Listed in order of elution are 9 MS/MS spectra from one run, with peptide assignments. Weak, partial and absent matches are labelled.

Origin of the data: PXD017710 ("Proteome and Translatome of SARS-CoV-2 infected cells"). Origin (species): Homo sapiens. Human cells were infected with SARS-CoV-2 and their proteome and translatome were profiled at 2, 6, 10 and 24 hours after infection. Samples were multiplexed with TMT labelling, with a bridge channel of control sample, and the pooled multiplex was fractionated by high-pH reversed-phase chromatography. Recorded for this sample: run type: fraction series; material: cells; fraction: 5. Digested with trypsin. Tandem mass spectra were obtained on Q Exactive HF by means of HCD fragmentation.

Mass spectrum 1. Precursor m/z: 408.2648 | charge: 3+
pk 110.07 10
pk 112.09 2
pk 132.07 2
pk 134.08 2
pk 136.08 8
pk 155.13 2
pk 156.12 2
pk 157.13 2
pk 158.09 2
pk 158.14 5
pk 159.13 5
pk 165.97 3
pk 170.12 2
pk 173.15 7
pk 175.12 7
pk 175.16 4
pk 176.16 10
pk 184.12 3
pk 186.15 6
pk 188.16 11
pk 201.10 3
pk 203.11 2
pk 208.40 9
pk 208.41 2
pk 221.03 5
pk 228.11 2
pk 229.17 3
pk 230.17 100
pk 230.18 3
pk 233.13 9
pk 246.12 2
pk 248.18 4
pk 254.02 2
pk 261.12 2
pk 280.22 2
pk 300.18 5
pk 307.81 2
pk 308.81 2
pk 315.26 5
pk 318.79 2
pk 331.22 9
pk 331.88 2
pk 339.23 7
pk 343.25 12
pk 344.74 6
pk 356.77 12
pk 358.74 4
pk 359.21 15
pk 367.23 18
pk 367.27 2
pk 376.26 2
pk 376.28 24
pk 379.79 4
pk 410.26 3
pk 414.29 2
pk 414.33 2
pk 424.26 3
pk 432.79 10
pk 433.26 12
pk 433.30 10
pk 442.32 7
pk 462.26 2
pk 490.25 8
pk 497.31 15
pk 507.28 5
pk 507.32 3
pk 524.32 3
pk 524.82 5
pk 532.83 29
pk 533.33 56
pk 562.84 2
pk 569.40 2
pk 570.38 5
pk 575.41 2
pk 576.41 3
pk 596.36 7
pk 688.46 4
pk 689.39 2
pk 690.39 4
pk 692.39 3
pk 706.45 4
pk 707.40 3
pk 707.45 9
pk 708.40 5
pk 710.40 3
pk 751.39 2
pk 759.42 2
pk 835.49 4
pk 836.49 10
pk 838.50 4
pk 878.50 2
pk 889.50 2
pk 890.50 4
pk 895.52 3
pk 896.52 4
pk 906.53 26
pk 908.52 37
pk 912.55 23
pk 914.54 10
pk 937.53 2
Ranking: unidentified

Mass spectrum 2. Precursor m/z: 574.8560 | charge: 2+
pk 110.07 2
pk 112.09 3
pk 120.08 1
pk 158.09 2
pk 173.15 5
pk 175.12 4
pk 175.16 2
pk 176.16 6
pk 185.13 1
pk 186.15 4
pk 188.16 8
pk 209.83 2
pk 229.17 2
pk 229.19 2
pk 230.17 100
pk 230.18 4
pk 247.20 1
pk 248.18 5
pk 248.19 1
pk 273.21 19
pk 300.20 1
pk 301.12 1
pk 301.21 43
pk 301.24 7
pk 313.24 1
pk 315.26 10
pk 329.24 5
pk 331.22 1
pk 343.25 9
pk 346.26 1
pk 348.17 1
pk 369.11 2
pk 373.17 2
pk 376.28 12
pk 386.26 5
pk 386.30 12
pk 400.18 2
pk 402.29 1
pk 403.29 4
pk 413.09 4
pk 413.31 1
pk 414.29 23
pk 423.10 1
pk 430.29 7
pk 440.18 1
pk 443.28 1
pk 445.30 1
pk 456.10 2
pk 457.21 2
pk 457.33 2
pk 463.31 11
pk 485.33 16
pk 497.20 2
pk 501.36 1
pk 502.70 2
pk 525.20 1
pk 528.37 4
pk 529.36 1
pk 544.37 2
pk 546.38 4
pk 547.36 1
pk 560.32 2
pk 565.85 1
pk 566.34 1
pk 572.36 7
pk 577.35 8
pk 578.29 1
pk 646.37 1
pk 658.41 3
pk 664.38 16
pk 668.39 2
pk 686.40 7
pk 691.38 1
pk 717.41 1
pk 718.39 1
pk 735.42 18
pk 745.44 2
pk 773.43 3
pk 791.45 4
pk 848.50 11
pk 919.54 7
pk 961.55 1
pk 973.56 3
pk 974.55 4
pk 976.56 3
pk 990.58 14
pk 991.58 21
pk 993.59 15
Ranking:
#1 [TMT6plex]-AIASNSK[TMT6plex], firm, 99%
Modifications: a TMT 6/10/11-plex tag on the N-terminus and a TMT 6/10/11-plex tag on K7
Elemental formula: C44[13C]8H91N11[15N]2O15
Calculated monoisotopic mass: 1147.6967 Da
Error: +0.7 ppm
Explained intensity: 59%
Order not fixed by the main ion series: none
Fragment assignments: 376.28 y(1)+, 463.31 y(2)+, 577.35 y(3)+, 664.38 y(4)+, 735.42 y(5)+, 848.50 y(6)+, 301.21 b(1)+, 414.29 b(2)+, 485.33 b(3)+, 572.36 b(4)+, 686.40 b(5)+, 773.43 b(6)+, 445.30 y(2)-H2O+, 560.32 y(3)-NH3+, 646.37 y(4)-H2O+, 717.41 y(5)-H2O+, 718.39 y(5)-NH3+, 668.39 b(5)-H2O+, 273.21 a(1)+, 386.30 a(2)+, 457.33 a(3)+, 544.37 a(4)+, 658.41 a(5)+, 745.44 a(6)+, 565.85 precursor-H2O++, 566.34 precursor-NH3++, 230.17 whole tag

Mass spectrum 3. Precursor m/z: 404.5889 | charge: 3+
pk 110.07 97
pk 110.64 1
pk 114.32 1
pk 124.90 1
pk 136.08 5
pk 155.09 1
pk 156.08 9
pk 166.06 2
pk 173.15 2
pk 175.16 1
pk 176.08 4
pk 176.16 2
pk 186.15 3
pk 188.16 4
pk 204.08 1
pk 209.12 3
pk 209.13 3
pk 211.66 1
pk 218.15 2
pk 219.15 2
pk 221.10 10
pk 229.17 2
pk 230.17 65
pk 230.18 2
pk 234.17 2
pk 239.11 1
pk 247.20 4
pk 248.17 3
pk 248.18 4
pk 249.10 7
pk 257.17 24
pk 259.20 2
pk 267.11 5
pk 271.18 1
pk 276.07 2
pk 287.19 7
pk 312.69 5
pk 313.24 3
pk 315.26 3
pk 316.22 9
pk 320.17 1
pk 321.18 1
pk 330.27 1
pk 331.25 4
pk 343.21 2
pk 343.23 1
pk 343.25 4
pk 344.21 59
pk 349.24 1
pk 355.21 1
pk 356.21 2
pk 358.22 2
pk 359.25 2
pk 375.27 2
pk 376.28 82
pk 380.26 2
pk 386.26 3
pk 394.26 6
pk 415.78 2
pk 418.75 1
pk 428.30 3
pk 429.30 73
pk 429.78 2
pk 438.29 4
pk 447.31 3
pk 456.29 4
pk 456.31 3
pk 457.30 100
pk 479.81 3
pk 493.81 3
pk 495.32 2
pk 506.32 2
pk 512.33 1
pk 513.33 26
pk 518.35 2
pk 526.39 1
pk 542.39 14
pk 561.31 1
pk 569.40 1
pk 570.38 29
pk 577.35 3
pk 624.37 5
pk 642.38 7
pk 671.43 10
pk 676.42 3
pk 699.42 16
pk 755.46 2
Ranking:
#1 [TMT6plex]-GGLLEHK[TMT6plex], firm, 99%
Modifications: a TMT 6/10/11-plex tag on the N-terminus and a TMT 6/10/11-plex tag on K7
Elemental formula: C49[13C]8H96N12[15N]2O14
Calculated monoisotopic mass: 1210.7440 Da
Error: +0.8 ppm
Explained intensity: 80%
Species: Homo sapiens
Order not fixed by the main ion series: none
Fragment assignments: 376.28 y(1)+, 513.33 y(2)+, 257.17 y(2)++, 642.38 y(3)+, 755.46 y(4)+, 287.19 b(1)+, 344.21 b(2)+, 457.30 b(3)+, 570.38 b(4)+, 699.42 b(5)+, 418.75 b(6)++, 359.25 y(1)-NH3+, 495.32 y(2)-H2O+, 624.37 y(3)-H2O+, 312.69 y(3)-H2O++, 259.20 a(1)+, 316.22 a(2)+, 429.30 a(3)+, 542.39 a(4)+, 671.43 a(5)+, 239.11 internal EH-CO, 249.10 internal EH-H2O, 267.11 internal EH, 110.07 imm H, 230.17 whole tag

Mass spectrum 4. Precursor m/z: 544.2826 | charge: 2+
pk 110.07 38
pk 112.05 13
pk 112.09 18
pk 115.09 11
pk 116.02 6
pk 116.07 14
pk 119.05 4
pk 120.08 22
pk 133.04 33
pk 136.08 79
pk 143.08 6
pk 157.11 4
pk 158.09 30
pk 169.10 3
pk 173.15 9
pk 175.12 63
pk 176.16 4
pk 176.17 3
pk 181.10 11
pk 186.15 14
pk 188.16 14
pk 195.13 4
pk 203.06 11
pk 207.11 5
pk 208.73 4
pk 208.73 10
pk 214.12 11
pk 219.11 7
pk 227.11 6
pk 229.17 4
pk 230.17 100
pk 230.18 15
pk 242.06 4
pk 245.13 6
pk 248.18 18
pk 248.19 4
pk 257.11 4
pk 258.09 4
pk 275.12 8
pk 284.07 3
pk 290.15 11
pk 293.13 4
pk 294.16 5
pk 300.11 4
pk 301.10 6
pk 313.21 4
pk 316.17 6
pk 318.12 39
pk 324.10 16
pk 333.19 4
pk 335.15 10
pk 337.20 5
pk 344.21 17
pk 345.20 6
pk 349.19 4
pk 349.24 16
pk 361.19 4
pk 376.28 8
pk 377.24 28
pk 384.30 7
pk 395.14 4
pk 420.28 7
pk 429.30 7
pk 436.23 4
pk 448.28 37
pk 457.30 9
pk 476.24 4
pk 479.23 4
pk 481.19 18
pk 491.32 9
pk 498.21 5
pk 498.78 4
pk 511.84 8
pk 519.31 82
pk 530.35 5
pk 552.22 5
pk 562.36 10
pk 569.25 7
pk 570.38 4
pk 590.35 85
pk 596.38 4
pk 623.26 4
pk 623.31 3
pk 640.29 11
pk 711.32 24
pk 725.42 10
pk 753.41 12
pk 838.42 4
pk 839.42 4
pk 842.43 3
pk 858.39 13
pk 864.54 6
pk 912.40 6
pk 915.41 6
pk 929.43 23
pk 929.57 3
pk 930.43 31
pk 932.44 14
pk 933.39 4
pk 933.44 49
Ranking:
#1 [TMT6plex]-FAAAYC[Carbamidomethyl]R, firm, 99%
Modifications: a TMT 6/10/11-plex tag on the N-terminus and carbamidomethylation on C6
Elemental formula: C46[13C]4H75N12[15N]O12S
Calculated monoisotopic mass: 1086.5483 Da
Error: +2.1 ppm
Explained intensity: 59%
Species: Homo sapiens
Order not fixed by the main ion series: none
Fragment assignments: 175.12 y(1)+, 335.15 y(2)+, 498.21 y(3)+, 569.25 y(4)+, 640.29 y(5)+, 711.32 y(6)+, 377.24 b(1)+, 448.28 b(2)+, 519.31 b(3)+, 590.35 b(4)+, 753.41 b(5)+, 157.11 y(1)-H2O+, 158.09 y(1)-NH3+, 318.12 y(2)-NH3+, 481.19 y(3)-NH3+, 552.22 y(4)-NH3+, 623.26 y(5)-NH3+, 349.24 a(1)+, 420.28 a(2)+, 491.32 a(3)+, 562.36 a(4)+, 725.42 a(5)+, 115.09 internal AA-CO, 143.08 internal AA, 214.12 internal AAA, 324.10 internal YC[Carbamidomethyl], 395.14 internal AYC[Carbamidomethyl], 112.09 imm R-NH3, 120.08 imm F, 133.04 imm C(cam), 136.08 imm Y, 230.17 whole tag

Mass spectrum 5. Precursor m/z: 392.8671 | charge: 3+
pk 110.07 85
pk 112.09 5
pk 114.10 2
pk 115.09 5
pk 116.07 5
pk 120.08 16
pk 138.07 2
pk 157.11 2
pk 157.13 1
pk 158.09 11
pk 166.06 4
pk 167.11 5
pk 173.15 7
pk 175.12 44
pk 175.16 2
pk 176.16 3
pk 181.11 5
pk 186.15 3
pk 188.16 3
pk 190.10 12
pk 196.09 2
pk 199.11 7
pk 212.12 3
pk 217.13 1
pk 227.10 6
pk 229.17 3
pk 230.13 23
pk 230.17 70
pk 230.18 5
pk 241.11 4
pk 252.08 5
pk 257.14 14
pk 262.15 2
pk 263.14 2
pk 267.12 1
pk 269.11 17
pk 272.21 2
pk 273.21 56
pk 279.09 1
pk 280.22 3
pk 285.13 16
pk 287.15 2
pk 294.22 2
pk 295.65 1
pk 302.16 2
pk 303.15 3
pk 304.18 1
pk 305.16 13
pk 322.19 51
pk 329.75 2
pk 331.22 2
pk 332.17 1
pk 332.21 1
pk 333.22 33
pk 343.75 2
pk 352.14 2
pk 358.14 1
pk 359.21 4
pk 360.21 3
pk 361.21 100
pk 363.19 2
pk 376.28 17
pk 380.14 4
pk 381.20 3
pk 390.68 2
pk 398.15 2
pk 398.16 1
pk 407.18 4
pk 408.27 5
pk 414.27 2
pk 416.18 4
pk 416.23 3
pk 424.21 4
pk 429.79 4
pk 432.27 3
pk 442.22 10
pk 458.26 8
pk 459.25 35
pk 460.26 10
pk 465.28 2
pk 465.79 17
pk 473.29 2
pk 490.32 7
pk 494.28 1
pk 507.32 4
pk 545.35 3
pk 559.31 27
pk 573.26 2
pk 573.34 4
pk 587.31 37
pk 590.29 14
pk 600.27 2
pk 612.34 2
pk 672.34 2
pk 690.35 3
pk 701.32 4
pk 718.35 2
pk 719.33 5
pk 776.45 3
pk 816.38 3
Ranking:
#1 [TMT6plex]-MPEMHFR, firm, 99%
Modifications: a TMT 6/10/11-plex tag on the N-terminus
Elemental formula: C49[13C]4H82N13[15N]O12S2
Calculated monoisotopic mass: 1175.5783 Da
Error: +1.0 ppm
Explained intensity: 71%
Species: Homo sapiens
Order not fixed by the main ion series: none
Fragment assignments: 175.12 y(1)+, 322.19 y(2)+, 459.25 y(3)+, 230.13 y(3)++, 590.29 y(4)+, 295.65 y(4)++, 719.33 y(5)+, 816.38 y(6)+, 361.21 b(1)+, 458.26 b(2)+, 587.31 b(3)+, 718.35 b(4)+, 157.11 y(1)-H2O+, 158.09 y(1)-NH3+, 304.18 y(2)-H2O+, 305.16 y(2)-NH3+, 442.22 y(3)-NH3+, 573.26 y(4)-NH3+, 701.32 y(5)-H2O+, 333.22 a(1)+, 559.31 a(3)+, 690.35 a(4)+, 199.11 internal PE-CO, 227.10 internal PE, 241.11 internal MH-CO, 257.14 internal HF-CO, 269.11 internal MH, 285.13 internal HF, 358.14 internal PEM, 380.14 internal EMH-H2O, 398.15 internal EMH, 416.18 internal MHF, 110.07 imm H, 112.09 imm R-NH3, 120.08 imm F, 230.17 whole tag

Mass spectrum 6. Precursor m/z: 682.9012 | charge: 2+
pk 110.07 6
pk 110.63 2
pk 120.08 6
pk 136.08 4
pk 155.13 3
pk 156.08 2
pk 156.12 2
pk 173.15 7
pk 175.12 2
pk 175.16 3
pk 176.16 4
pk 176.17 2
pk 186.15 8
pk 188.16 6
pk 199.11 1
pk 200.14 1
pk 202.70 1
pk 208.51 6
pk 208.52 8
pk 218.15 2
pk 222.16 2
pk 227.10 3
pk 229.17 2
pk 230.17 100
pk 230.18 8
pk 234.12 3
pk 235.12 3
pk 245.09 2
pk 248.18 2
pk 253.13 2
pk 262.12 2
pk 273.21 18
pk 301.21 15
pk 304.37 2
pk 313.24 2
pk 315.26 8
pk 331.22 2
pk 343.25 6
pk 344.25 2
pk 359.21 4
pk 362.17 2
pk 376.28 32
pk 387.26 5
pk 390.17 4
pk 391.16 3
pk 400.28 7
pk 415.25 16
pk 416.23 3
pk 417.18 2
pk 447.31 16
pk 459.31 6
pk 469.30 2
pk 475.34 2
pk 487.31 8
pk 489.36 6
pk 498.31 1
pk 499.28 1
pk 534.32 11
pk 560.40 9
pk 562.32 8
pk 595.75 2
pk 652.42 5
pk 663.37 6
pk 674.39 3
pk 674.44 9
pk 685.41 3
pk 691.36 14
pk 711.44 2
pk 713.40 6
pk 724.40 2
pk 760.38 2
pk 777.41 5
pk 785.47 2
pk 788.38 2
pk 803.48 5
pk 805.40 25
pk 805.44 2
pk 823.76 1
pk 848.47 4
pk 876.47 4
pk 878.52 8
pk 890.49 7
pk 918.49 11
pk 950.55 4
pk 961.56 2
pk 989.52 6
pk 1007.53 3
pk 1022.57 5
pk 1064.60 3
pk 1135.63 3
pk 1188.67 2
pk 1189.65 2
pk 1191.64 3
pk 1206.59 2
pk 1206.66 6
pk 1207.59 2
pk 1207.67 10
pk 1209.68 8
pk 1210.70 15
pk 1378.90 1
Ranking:
#1 [TMT6plex]-ANFENLAK[TMT6plex], firm, 99%
Modifications: a TMT 6/10/11-plex tag on the N-terminus and a TMT 6/10/11-plex tag on K8
Elemental formula: C56[13C]8H103N13[15N]2O17
Calculated monoisotopic mass: 1363.7865 Da
Error: +1.0 ppm
Explained intensity: 56%
Species: Homo sapiens
Order not fixed by the main ion series: none
Fragment assignments: 376.28 y(1)+, 447.31 y(2)+, 560.40 y(3)+, 674.44 y(4)+, 803.48 y(5)+, 950.55 y(6)+, 1064.60 y(7)+, 301.21 b(1)+, 415.25 b(2)+, 562.32 b(3)+, 691.36 b(4)+, 805.40 b(5)+, 918.49 b(6)+, 989.52 b(7)+, 785.47 y(5)-H2O+, 788.38 b(5)-NH3+, 273.21 a(1)+, 387.26 a(2)+, 534.32 a(3)+, 663.37 a(4)+, 777.41 a(5)+, 890.49 a(6)+, 674.39 precursor-NH3++, 391.16 internal NFE, 120.08 imm F, 230.17 whole tag

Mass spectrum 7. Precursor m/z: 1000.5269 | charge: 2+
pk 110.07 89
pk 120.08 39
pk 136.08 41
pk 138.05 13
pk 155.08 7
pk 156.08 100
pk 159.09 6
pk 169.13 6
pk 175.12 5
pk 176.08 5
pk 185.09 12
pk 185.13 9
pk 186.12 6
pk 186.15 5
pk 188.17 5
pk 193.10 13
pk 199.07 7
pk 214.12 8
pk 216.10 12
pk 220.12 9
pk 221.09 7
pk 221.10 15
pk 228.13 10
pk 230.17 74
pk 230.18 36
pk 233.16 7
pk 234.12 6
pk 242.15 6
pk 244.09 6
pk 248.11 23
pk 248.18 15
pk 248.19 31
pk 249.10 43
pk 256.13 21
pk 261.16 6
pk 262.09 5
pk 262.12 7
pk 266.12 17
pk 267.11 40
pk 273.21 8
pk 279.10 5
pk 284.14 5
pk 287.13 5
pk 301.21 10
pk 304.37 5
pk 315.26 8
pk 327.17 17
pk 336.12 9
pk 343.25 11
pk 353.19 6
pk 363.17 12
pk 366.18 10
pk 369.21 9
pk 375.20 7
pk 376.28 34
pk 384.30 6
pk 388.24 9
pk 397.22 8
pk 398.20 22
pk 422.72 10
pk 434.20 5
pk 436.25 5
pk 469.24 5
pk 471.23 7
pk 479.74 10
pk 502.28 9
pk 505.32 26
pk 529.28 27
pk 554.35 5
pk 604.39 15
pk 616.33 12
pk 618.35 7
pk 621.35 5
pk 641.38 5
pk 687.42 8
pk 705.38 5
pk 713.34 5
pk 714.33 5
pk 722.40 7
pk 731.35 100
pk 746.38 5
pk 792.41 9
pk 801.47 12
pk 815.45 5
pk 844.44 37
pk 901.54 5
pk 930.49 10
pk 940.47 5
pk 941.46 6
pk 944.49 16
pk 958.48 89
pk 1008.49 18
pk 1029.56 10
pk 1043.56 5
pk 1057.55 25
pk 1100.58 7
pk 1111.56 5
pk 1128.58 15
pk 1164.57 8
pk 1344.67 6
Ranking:
#1 [TMT6plex]-ASNNDLNVATNFLLQH, firm, 99%
Modifications: a TMT 6/10/11-plex tag on the N-terminus
Elemental formula: C84[13C]4H139N24[15N]O28
Calculated monoisotopic mass: 1999.0326 Da
Error: +3.3 ppm
Explained intensity: 49%
Species: Homo sapiens
Order not fixed by the main ion series: T10-L13
Fragment assignments: 156.08 y(1)+, 284.14 y(2)+, 397.22 y(3)+, 301.21 b(1)+, 388.24 b(2)+, 502.28 b(3)+, 616.33 b(4)+, 731.35 b(5)+, 844.44 b(6)+, 958.48 b(7)+, 1057.55 b(8)+, 1128.58 b(9)+, 266.12 y(2)-H2O+, 267.11 y(2)-NH3+, 713.34 b(5)-H2O+, 714.33 b(5)-NH3+, 940.47 b(7)-H2O+, 941.46 b(7)-NH3+, 1111.56 b(9)-NH3+, 273.21 a(1)+, 930.49 a(7)+, 1029.56 a(8)+, 287.13 internal ATN, 363.17 internal TNF, 375.20 internal NFL, 434.20 internal ATNF, 110.07 imm H, 120.08 imm F, 230.17 whole tag

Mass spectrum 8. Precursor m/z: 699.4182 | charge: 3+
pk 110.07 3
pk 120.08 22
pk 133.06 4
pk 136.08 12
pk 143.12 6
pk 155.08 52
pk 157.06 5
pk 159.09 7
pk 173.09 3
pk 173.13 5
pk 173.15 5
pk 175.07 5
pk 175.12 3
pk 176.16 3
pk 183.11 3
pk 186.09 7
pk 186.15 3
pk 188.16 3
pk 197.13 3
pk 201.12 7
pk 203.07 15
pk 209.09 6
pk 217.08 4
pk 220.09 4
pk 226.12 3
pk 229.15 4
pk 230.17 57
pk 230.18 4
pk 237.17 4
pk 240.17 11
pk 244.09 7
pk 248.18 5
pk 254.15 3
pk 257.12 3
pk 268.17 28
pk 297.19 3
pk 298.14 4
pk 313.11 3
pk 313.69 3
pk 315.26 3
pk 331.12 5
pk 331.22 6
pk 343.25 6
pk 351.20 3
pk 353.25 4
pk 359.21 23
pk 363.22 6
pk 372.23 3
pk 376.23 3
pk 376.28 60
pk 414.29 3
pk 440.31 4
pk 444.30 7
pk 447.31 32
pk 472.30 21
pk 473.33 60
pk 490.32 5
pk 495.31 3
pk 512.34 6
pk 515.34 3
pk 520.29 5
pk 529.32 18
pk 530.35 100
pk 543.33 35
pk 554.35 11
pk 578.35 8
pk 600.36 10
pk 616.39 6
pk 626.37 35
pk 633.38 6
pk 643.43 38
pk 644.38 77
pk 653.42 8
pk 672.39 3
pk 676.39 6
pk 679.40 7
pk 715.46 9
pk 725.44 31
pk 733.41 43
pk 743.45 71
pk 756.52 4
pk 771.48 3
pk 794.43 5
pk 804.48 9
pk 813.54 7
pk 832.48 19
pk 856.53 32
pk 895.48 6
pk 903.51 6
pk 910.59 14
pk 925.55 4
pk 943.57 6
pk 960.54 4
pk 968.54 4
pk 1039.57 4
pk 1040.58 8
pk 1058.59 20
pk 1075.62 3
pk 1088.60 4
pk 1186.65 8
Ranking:
#1 [TMT6plex]-ELATVLSDQPGLLGPK[TMT6plex], firm, 99%
Modifications: a TMT 6/10/11-plex tag on the N-terminus and a TMT 6/10/11-plex tag on K16
Elemental formula: C89[13C]8H164N20[15N]2O28
Calculated monoisotopic mass: 2095.2295 Da
Error: +1.6 ppm
Explained intensity: 69%
Species: Homo sapiens
Order not fixed by the main ion series: none
Fragment assignments: 376.28 y(1)+, 473.33 y(2)+, 237.17 y(2)++, 530.35 y(3)+, 643.43 y(4)+, 756.52 y(5)+, 813.54 y(6)+, 910.59 y(7)+, 359.21 b(1)+, 472.30 b(2)+, 543.33 b(3)+, 644.38 b(4)+, 743.45 b(5)+, 856.53 b(6)+, 943.57 b(7)+, 1058.59 b(8)+, 1186.65 b(9)+, 512.34 y(3)-H2O+, 626.37 b(4)-H2O+, 725.44 b(5)-H2O+, 925.55 b(7)-H2O+, 1040.58 b(8)-H2O+, 331.22 a(1)+, 444.30 a(2)+, 515.34 a(3)+, 616.39 a(4)+, 715.46 a(5)+, 155.08 internal PG, 173.09 internal AT, 173.13 internal TV-CO, 175.07 internal SD-CO, 183.11 internal TV-H2O, 201.12 internal TV, 203.07 internal SD, 226.12 internal QP, 244.09 internal DQ, 268.17 internal PGL, 313.11 internal SDQ-H2O, 331.12 internal SDQ, 230.17 whole tag

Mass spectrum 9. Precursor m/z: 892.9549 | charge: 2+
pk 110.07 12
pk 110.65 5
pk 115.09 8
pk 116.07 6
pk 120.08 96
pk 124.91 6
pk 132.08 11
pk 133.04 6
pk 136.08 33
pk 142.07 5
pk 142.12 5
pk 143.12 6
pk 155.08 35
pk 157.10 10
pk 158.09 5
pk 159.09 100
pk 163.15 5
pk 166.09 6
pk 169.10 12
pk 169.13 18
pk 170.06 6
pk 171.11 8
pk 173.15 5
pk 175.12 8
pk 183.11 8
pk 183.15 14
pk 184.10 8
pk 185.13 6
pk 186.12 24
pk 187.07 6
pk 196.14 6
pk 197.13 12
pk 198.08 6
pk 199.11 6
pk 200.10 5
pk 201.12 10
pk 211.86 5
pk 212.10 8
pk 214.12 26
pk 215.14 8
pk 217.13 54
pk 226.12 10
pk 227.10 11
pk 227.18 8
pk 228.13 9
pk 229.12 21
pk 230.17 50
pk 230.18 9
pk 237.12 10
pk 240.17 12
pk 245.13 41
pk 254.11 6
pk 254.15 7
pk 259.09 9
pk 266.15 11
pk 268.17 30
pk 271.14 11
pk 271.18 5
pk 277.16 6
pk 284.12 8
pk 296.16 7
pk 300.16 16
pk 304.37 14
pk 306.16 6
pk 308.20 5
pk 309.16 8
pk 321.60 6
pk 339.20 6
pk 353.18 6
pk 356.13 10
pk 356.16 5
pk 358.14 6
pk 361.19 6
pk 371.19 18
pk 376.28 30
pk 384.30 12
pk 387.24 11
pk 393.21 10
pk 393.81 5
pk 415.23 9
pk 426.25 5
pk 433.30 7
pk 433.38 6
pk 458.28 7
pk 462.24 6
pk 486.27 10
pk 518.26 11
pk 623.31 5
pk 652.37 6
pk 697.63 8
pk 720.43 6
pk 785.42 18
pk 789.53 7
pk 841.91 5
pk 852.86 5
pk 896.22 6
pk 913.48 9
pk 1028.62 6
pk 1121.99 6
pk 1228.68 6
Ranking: unidentified